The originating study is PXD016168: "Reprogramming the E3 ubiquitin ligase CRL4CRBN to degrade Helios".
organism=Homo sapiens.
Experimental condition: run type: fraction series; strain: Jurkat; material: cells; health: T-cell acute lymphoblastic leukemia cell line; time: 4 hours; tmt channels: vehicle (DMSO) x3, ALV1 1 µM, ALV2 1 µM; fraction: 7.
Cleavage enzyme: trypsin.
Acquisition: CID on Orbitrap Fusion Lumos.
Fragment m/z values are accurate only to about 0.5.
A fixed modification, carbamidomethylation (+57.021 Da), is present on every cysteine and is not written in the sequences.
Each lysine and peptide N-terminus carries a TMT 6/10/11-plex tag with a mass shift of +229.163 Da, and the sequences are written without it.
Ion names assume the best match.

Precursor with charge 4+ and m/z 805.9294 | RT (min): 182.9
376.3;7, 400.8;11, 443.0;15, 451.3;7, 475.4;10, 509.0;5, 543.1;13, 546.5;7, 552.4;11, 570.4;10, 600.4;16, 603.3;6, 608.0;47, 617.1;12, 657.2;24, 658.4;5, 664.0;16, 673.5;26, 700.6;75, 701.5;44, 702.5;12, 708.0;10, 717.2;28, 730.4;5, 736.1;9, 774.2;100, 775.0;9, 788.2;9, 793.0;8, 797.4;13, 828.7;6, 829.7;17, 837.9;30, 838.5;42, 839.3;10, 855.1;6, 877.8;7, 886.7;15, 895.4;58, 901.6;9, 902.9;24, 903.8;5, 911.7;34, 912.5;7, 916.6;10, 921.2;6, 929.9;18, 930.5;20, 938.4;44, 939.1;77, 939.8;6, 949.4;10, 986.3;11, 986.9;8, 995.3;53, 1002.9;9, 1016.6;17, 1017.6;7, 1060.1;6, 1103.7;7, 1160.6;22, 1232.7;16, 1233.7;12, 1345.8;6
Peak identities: 376.3 y1 | 475.4 y2 | 546.5 y3 | 603.3 y4 | 443.0 y7++ | 543.1 y9++ | 600.4 y10++ | 657.2 y11++ | 700.6 y12++ | 774.2 y13++ | 895.4 y15++ | 938.4 y16++ | 995.3 y17++ | 664.0 y17+++ | 736.1 y19+++ | 1160.6 y20++ | 570.4 b3 | 901.6 b6 | 1016.6 b7 | 1103.7 b8 | 1232.7 b9 | 1345.8 b10 | 717.2 b11++ | 911.7 b14++ | 552.4 b3-H2O or b8++ | 673.5 a4 or b10++ | 837.9 b13++ or y14++ | 1017.6 b7 iso1 | 1233.7 b9 iso1
Best candidate: VQLMVTDSELSNQFSIDTVGSHGAVK [very high]
PTMs: only the fixed ones
Formula: C134[13C]8H232N34[15N]2O46S
Calculated monoisotopic mass: 3219.6851 Da
Mass error: +1.0 ppm
Matched intensity: 57%
Bonds covered: 17 of 25
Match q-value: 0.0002
Source protein: Intermembrane lipid transfer protein VPS13A (VPS13A, Q96RL7)
Protein positions: 2259-2284